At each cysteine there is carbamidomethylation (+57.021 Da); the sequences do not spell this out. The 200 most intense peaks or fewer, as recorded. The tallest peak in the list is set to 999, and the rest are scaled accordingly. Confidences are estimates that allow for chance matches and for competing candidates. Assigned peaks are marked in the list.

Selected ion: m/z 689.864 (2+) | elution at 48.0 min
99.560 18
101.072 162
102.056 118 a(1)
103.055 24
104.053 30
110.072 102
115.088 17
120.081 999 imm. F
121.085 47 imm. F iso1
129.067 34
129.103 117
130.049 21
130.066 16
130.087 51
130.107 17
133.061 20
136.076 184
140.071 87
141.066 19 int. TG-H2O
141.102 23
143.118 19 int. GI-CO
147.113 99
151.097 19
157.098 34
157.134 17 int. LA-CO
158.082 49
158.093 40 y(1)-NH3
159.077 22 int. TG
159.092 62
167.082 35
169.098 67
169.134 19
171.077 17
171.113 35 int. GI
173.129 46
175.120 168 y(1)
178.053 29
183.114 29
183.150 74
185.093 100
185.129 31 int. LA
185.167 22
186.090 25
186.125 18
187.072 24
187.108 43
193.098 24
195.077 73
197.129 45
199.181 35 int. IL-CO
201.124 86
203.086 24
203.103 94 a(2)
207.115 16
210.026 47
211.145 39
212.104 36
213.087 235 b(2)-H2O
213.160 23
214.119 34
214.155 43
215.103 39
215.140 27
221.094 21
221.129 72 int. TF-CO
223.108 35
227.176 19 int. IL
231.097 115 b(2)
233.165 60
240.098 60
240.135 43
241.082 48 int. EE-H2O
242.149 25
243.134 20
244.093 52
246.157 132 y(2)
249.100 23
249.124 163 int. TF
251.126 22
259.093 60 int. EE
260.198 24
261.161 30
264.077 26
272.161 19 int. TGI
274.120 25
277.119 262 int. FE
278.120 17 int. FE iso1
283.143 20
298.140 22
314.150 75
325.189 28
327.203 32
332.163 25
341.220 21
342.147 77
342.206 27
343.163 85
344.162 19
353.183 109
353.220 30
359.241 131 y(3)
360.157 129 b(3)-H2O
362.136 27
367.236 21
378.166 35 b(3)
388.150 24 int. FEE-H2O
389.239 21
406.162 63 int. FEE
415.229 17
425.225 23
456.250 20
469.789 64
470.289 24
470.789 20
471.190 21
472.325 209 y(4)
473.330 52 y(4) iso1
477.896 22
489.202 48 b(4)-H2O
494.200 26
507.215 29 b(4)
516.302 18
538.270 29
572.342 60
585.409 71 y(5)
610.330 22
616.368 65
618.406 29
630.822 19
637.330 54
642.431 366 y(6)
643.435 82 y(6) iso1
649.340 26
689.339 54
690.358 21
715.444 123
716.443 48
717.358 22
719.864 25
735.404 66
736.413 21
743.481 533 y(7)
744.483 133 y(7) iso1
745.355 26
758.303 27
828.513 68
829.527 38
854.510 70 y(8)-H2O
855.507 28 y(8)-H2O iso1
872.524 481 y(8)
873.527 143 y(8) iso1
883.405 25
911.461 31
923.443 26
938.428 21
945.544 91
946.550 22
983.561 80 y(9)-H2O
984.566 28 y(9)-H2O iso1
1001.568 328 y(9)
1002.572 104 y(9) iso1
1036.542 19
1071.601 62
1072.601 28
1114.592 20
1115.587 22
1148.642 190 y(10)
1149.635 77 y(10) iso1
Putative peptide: ETFEETGILLAR, probability 99%
PTMs: none; Elemental formula: C61H99N15O21; Matched intensity: 56%

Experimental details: The specimen is from Fusarium graminearum. The study characterises heat shock-induced stress granule-like structures in the wheat pathogen Fusarium graminearum, using purification followed by RNA-seq and proteomics. Proteins in the stress granule-enriched fraction were compared with whole-cell lysate under heat shock to find putative stress granule components, such as the mRNA export factor FgYra1. Recorded for this sample: extract: stress granule-enriched fraction. For digestion, trypsin was used. Acquired on Q Exactive.